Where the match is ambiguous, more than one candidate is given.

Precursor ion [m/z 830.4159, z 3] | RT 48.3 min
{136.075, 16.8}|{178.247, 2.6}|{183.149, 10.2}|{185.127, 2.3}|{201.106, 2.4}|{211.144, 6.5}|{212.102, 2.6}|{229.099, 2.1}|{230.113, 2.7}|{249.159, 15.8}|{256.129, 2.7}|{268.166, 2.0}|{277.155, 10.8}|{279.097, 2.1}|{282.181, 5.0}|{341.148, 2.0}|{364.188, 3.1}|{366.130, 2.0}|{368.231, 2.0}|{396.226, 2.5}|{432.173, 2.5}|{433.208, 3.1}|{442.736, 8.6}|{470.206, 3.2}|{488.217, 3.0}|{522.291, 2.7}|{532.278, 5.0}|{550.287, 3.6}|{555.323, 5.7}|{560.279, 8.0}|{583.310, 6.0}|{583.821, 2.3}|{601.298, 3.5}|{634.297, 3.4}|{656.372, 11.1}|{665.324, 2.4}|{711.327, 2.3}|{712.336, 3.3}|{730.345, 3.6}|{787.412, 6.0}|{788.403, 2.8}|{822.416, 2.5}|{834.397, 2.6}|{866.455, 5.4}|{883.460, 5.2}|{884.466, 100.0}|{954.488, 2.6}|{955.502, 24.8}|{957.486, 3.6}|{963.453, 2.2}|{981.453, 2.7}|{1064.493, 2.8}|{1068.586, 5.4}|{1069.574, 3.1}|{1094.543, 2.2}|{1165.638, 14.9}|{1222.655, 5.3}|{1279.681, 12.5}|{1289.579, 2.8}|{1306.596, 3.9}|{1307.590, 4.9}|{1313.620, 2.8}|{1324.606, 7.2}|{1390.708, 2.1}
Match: YLSSVSSQETQGGPLAPMTGTIEK(+8) (0.99)
PTMs: a heavy SILAC label on K24
Chemical formula: C100[13C]6H173N25[15N]2O39S
Monoisotopic mass: 2488.2247 Da
Intensity explained: 81%
Backbone bonds with an ion: 13 of 23
From protein: Methylcrotonoyl-CoA carboxylase subunit alpha, mitochondrial (MCCC1, Q96RQ3)
Protein positions: 636-659
Taxon: Homo sapiens
Order not shown by the fragments: Y1-L2, S4-V5, S6-E9, T10-Q11, G20-K24
Ions assigned:
555.323,y5
656.372,y6
787.412,y7
884.466,y8
442.736,y8²⁺
955.502,y9
1068.586,y10
1165.638,y11
1222.655,y12
1279.681,y13
277.155,b2
364.188,b3
550.287,b5
981.453,b9
1324.606,b13
866.455,y8-H2O
1390.708,y14-NH3
433.208,b4-H2O
532.278,b5-H2O
834.397,b8-H2O
1064.493,b10-H2O
1306.596,b13-H2O
249.159,a2
522.291,a5
183.149,internal PL-CO
185.127,internal LA
201.106,internal PM-CO
211.144,internal PL
212.102,internal GGP
229.099,internal PM
230.113,internal TQ
268.166,internal GPL
282.181,internal PLA
432.173,internal SSQE
488.217,internal PMTGT
601.298,internal PMTGTI
136.075,Y immonium
1307.590,b13-H2O+i

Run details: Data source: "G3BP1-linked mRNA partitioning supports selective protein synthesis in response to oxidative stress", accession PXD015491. Sampled organism(s): Homo sapiens. Proteins were cut into peptides with trypsin. MS/MS on Orbitrap Fusion Lumos, fragmentation by HCD.